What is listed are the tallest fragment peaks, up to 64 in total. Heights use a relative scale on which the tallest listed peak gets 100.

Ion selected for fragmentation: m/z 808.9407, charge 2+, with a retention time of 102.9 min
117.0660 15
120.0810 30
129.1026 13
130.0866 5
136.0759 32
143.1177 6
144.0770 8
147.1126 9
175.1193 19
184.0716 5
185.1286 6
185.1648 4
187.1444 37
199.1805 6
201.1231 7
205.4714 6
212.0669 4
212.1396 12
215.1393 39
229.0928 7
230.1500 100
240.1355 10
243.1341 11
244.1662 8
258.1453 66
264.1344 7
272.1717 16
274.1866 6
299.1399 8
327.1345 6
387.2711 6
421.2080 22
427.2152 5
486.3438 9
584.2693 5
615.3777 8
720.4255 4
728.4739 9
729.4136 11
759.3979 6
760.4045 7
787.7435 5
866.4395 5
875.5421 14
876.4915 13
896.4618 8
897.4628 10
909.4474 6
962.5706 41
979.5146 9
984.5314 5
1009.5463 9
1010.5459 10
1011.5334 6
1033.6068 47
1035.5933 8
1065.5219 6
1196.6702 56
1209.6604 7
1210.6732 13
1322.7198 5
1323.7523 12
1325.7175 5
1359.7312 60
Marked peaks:
230.1500 → a2
258.1453 → b2
1359.7312 → y11
1196.6702 → y10
1033.6068 → y9
962.5706 → y8
215.1393 → int(LE-CO)
136.0759 → immonium Y
120.0810 → immonium F
421.2080 → b3
175.1193 → y1
117.0660 → a1
875.5421 → y7
243.1341 → int(LE)
240.1355 → b2-H2O
486.3438 → y4
728.4739 → y6
615.3777 → y5
299.1399 → int(YY-CO)
387.2711 → y3
274.1866 → y2
327.1345 → int(YY)
584.2693 → b4
Plausible peptides:
1. (cam)-SLYYASFLEVLVR: 0.60

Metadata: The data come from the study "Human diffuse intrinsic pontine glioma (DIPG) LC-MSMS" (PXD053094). This one is from Homo sapiens. Experimental condition: material: anti-Flag immunoprecipitate from whole-cell lysate; extract: Flag affinity pull-down, SDS-PAGE gel bands. Proteins were digested with trypsin. The peptide ions were fragmented by HCD; the mass spectrometer was Q Exactive HF.